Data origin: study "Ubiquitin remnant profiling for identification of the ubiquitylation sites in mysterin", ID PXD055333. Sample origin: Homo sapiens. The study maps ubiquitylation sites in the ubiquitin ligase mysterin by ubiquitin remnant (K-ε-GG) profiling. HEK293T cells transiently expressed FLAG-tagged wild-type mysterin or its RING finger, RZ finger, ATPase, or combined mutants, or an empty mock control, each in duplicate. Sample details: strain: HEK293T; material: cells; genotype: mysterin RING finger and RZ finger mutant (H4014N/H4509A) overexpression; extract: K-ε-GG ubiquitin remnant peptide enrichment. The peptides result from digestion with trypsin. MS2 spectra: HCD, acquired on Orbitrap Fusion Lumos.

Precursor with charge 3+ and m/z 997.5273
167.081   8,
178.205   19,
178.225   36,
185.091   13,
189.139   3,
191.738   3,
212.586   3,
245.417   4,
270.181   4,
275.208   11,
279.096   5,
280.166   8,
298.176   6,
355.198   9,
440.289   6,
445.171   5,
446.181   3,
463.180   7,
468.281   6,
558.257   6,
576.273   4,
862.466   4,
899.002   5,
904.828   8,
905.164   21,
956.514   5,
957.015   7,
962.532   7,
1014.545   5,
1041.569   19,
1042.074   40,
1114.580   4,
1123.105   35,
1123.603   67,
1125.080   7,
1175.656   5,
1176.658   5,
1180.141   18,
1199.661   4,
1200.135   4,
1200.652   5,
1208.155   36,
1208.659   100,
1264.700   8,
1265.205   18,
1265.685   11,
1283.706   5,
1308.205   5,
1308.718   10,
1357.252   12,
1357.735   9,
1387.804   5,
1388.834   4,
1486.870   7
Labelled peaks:
VLG internal 270.181
y2 275.208
b2 279.096
PSI-H2O internal 280.166
PSI internal 298.176
PSIG internal 355.198
b4-H2O 445.171
b4 463.180
PSIGI internal 468.281
b5-H2O 558.257
b5 576.273
y16 2+ 899.002
y25 3+ 904.828
y25 3+ isotope 905.164
y17 2+ 956.514
y17 2+ isotope 957.015
y9 962.532
y19 2+ 1041.569
y19 2+ isotope 1042.074
y20-NH3 2+ 1114.580
y20 2+ 1123.105
y20 2+ isotope 1123.603
y11 1175.656
y11 isotope 1176.658
y22-NH3 2+ 1199.661
y22 2+ 1208.155
y22 2+ isotope 1208.659
y23 2+ 1264.700
y23 2+ isotope 1265.205
y24 2+ 1308.205
y13 1387.804
y14 1486.870
Likeliest peptide: YDPSIGIYGLDFYVVLGRPGFSIADKK 99%
Modifications: none
Chemical formula: C142H212N32O39
Calculated mass: 2989.5589 Da
Mass error: +0.4 ppm
Intensity explained: 72%
Bond coverage: 13 of 26
Organism: Homo sapiens
Precursor neutral mass: 2989.560 Da